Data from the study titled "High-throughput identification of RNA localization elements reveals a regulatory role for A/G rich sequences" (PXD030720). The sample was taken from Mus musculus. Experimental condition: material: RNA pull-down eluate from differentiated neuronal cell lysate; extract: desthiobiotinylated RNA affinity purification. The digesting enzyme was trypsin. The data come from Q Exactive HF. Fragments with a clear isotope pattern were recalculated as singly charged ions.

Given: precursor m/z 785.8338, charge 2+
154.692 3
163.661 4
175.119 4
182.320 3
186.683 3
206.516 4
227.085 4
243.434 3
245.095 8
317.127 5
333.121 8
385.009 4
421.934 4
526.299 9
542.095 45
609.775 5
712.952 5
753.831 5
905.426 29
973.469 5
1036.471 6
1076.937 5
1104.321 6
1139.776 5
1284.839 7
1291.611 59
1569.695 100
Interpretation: MGQM[+15.9949]AMGGAM[+15.9949]GINNR, 60%; else M[+15.9949]GQMAMGGAM[+15.9949]GINNR, 25%; else something unlisted, 15%
From protein: Non-POU domain-containing octamer-binding protein (Nono, Q99K48)
Residues: 386-400
Species: Mus musculus
Peak annotations (top candidate):
y1: 175.12
b3: 317.13
prec-CH4SO++: 753.83
y9: 905.43
y10: 1036.47